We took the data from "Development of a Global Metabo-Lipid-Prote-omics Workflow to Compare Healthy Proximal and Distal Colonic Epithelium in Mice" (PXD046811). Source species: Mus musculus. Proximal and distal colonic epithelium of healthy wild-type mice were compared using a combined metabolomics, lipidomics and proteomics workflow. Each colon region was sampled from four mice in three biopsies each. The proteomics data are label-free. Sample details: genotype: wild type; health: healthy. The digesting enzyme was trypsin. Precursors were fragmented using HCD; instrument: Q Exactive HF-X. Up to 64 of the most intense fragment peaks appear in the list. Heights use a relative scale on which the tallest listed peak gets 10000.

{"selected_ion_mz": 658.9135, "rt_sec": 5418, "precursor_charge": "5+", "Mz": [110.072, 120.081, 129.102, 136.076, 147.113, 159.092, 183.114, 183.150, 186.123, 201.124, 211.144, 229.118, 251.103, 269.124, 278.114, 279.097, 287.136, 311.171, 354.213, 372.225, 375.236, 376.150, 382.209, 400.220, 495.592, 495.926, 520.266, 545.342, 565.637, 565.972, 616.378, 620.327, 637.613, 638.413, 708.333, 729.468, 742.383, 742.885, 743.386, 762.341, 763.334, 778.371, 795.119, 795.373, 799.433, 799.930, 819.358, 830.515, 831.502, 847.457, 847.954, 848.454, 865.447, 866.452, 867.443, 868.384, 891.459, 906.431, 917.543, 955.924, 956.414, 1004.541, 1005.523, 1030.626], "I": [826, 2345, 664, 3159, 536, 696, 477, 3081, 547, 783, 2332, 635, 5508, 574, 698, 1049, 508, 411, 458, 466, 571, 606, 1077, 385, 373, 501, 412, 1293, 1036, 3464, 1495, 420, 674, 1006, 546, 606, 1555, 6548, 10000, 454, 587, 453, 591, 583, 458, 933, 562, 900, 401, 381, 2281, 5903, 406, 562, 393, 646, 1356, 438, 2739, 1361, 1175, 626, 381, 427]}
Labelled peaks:
ion	m/z
Y immonium	136.08
F immonium	120.08
y16++	955.92
b8	891.46
H immonium	110.07
a2	201.12
W immonium	159.09
y16+++	637.61
y1-H2O	129.10
b2	229.12
b9	1004.54
y14++	819.36
y6	708.33
y1	147.11
y3-H2O	372.23
y13++	762.34
b7	778.37
ID: LDSLHPDLIYNVSWNHNGSLFC(+57.02)SAC(+57.02)KDK
Match probability: 90%
Close rivals: nothing close
Mods: carbamidomethylation on C22 and carbamidomethylation on C25 | Theoretical neutral mass: 3289.5285 Da | Protein match: Coronin-1B (Coro1b, Q9WUM3) | Location: 171-198 | Observed mass: 3289.531 Da